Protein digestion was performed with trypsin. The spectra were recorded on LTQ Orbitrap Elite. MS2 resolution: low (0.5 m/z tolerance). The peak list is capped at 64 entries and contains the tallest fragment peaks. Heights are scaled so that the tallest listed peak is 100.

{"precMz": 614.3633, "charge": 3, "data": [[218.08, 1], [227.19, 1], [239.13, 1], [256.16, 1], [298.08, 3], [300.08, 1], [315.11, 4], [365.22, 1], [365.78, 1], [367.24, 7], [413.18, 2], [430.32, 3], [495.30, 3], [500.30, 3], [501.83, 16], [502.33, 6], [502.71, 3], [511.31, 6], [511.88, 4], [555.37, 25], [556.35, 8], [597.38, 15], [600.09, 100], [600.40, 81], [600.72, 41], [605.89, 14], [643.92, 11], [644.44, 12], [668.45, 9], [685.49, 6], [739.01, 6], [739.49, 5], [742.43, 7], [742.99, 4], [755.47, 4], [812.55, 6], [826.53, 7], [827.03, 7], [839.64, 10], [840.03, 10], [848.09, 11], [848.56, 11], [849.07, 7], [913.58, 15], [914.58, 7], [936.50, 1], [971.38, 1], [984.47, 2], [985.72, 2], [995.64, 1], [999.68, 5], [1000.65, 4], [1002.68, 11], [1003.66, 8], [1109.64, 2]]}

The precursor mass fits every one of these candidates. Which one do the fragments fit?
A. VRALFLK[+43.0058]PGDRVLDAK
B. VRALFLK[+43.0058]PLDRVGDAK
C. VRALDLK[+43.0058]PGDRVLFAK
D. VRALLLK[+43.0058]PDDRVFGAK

Answer: C

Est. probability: 90%
Ions assigned:
  365.22 y3
  367.24 y6 2+
  848.56 y7
  1002.68 y9
  501.83 y9 2+
  643.92 y11 2+
  555.37 b5
  668.45 b6
  839.64 b7
  739.01 b13 2+
  812.55 b14 2+
  848.09 b15 2+
  556.35 b5 isotope
  1003.66 y9 isotope